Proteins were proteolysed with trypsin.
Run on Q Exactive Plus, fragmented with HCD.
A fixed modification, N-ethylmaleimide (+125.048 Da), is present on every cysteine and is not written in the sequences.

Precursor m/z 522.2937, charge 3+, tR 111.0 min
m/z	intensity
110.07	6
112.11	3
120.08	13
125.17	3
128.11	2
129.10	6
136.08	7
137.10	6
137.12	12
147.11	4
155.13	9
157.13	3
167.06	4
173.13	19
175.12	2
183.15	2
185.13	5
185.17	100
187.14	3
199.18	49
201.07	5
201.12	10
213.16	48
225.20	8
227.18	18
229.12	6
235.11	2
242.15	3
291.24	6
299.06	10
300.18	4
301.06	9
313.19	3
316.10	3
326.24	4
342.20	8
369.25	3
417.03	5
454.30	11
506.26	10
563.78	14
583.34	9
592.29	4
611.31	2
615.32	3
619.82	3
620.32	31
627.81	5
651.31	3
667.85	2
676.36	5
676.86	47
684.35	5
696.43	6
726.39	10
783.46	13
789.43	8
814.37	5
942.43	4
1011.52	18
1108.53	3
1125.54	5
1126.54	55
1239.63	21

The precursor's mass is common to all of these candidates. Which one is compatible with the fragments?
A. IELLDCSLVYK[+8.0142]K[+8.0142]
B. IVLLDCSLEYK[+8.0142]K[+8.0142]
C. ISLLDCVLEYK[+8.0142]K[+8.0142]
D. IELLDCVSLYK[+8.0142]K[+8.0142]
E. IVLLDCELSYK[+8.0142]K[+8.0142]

Final answer: B, IVLLDCSLEYK[+8.0142]K[+8.0142].

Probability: 99%
Assignments: a_2 (185.17), y_8 (1126.54), int(LL-CO) (199.18), b_2 (213.16), y_10(2+) (676.86), y_9(2+) (620.32), y_9 (1239.63), int(SL-CO) (173.13), int(LL) (227.18), y_7 (1011.52), y_8(2+) (563.78), y_6 (783.46), y_1-H2O (137.12), y_3 (454.30), y_11(2+) (726.39), int(SL) (201.12), y_7(2+) (506.26), y_1 (155.13), y_4 (583.34), int(LLD) (342.20), imm. Y (136.08), y_2 (291.24), y_5 (696.43), int(LD) (229.12), b_3 (326.24), int(YK[+8.0142]) (300.18), y_8-H2O (1108.53), int(CS) (316.10), y_9-H2O(2+) (611.31), y_10-H2O(2+) (667.85)